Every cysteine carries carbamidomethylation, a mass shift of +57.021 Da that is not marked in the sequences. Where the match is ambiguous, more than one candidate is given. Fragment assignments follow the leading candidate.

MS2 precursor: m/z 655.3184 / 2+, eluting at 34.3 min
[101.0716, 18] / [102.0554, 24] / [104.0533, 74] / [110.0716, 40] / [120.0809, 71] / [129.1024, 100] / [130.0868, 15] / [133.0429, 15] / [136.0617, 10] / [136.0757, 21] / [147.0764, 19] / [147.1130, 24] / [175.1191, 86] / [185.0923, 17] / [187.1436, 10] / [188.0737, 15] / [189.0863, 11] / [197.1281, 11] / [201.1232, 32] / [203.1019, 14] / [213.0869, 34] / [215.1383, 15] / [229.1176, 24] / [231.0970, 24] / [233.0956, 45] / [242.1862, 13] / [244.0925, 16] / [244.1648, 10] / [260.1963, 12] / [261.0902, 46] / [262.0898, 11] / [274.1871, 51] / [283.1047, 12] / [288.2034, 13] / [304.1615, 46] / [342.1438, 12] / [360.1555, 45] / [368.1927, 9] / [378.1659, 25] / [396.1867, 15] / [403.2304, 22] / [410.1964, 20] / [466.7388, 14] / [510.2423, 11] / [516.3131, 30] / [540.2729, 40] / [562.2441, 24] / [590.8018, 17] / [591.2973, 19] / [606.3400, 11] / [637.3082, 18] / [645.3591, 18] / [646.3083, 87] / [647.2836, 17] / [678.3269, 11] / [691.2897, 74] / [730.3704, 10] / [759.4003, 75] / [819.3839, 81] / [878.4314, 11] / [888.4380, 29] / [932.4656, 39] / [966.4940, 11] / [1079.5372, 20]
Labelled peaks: y1 +R = 175.1191 | y2 +E = 304.1615 | y4 +EE = 562.2441 | y5 +E = 691.2897 | y6 +K = 819.3839 | y6(2+) = 410.1964 | y7 +L = 932.4656 | y7(2+) = 466.7388 | y8 +F = 1079.5372 | y8(2+) = 540.2729 | y9(2+) +T = 590.8018 | b2 +ET = 231.0970 | b3 +F = 378.1659 | b2-H2O = 213.0869 | b3-H2O = 360.1555 | b6-H2O = 730.3704 | a1 = 102.0554 | a2 = 203.1019 | precursor-H2O(2+) = 646.3083 | LK internal = 242.1862 | Imm-F = 120.0809
Top hit: ETFLKEEEER, 99%
Modified residues: none; Formula: C56H88N14O22; Bond coverage: 8 of 9; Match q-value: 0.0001; Observed mass: 1308.622 Da; Residues whose order the peaks leave open: none

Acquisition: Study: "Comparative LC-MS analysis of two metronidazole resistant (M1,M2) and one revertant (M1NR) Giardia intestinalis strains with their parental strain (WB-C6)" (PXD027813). The sample analysed here came from Giardia lamblia ATCC 50803. Experimental condition: material: trophozoite cells; medium: TYI-S-33; strain: WB-C6; genotype: parental, metronidazole sensitive. The peptides result from digestion with trypsin. The instrument in this experiment was Q Exactive Plus; ions were fragmented by HCD.